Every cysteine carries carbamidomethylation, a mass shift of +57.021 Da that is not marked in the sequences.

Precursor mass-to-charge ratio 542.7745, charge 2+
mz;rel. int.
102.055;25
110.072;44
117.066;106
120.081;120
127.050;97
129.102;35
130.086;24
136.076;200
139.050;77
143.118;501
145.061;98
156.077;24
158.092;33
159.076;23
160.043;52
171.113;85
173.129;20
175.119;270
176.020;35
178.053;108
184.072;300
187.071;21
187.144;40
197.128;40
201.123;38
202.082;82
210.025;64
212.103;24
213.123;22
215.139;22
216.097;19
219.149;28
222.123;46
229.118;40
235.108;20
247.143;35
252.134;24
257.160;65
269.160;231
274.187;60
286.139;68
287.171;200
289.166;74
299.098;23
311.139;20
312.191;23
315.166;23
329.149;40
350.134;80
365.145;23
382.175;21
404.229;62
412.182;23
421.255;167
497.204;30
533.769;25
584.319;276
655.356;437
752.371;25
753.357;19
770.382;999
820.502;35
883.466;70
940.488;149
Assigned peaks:
mz,ion
175.119,y1 +R
274.187,y2 +V
421.255,y3 +F
584.319,y4 +Y
655.356,y5 +A
770.382,y6 +D
883.466,y7 +I
940.488,y8 +G
145.061,b2 +GS
202.082,b3 +G
315.166,b4 +I
158.092,y1-NH3
257.160,y2-NH3
404.229,y3-NH3
752.371,y6-H2O
753.357,y6-NH3
127.050,b2-H2O
184.072,b3-H2O
412.182,b5-H2O
117.066,a2
287.171,a4
533.769,precursor-H2O^2
143.118,int GI-CO
159.076,int DA-CO
171.113,int GI
187.071,int DA
201.123,int ID-CO
219.149,int FV-CO
229.118,int ID
235.108,int AY
247.143,int FV
286.139,int GID
311.139,int YF
350.134,int DAY
382.175,int AYF
497.204,int DAYF
120.081,F immonium
136.076,Y immonium
Potential peptides:
- GSGIDAYFVR (confident, 99%)
Formula: C49H73N13O15
Precursor mass error: -0.4 ppm
Share of listed intensity explained: 80%
Backbone bonds with an ion: 8 of 9
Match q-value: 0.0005
Precursor neutral mass: 1083.534 Da
Order not shown by the fragments: G1-S2

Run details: Sample origin: Macrostomum lignano. Sample conditions: strain: DV1; material: adhesive footprints. Digest: trypsin. The peptide ions were fragmented by HCD; the mass spectrometer was Q Exactive.